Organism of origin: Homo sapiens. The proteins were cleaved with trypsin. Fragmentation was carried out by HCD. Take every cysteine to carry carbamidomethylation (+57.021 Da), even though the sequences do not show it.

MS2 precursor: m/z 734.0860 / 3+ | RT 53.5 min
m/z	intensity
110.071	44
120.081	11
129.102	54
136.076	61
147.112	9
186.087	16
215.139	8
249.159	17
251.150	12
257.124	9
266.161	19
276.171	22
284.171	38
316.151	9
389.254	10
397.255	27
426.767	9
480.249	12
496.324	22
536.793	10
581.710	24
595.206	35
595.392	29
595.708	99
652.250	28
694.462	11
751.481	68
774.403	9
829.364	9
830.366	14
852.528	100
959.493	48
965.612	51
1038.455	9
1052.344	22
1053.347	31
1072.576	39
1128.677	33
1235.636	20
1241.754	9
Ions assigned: 147.112 = y1 | 284.171 = y2 | 397.255 = y3 | 496.324 = y4 | 595.392 = y5 | 694.462 = y6 | 751.481 = y7 | 852.528 = y8 | 426.767 = y8²⁺ | 965.612 = y9 | 1128.677 = y10 | 1241.754 = y11 | 276.171 = b2 | 389.254 = b3 | 959.493 = b9 | 480.249 = b9²⁺ | 1072.576 = b10 | 536.793 = b10²⁺ | 1235.636 = b11 | 129.102 = y1-H2O | 266.161 = y2-H2O | 186.087 = int(AN) | 215.139 = int(LT) | 251.150 = int(LH) | 257.124 = int(ANA) | 110.071 = imm H | 120.081 = imm F | 136.076 = imm Y
Ranked matches: {"FKIEANAGQLYLTGVVVLHK": 0.99}
Molecular formula: C103H166N26O27 | Bonds covered: 13 of 19 | Source protein: U4/U6 small nuclear ribonucleoprotein Prp3 (PRPF3, O43395) | Protein positions: 558-577 | Species: Homo sapiens | Precursor neutral mass: 2199.236 Da | Order taken from the database: F1-K2, E4-Q9